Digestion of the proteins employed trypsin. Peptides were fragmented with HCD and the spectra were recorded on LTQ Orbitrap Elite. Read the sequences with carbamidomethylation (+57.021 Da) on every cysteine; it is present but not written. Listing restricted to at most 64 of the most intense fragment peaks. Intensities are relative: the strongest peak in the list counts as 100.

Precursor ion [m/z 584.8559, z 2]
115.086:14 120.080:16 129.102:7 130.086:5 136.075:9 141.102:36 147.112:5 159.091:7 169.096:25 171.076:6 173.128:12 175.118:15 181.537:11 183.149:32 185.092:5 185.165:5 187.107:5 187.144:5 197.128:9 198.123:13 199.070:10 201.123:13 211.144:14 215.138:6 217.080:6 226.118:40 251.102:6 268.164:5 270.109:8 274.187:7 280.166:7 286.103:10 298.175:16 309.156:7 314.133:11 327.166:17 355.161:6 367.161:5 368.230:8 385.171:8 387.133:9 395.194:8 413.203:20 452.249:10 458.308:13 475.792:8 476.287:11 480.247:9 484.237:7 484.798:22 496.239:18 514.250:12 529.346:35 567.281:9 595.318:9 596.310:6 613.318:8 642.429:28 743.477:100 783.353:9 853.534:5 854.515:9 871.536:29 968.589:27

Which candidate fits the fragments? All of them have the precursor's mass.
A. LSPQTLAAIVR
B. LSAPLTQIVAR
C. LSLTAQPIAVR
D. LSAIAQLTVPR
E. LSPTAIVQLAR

A, which is LSPQTLAAIVR. b and y ions with a match: 11 for A, 5 for B, 6 for C, 4 for D and 6 for E.

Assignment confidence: firm, 99%
Ions assigned:
743.477: y_7+
226.118: int(PQ)
529.346: y_5+
871.536: y_8+
642.429: y_6+
968.589: y_9+
484.798: y_9++
327.166: int(PQT)
298.175: b_3+
175.118: y_1+
458.308: y_4+
201.123: b_2+
198.123: int(PQ-CO)
173.128: a_2+
476.287: y_9-NH3++
197.128: int(TL-H2O)
854.515: y_8-NH3+
475.792: y_9-H2O++
309.156: int(PQT-H2O)
280.166: b_3-H2O+
274.187: y_2+
215.138: int(TL)
185.092: int(SP)
187.144: int(TL-CO)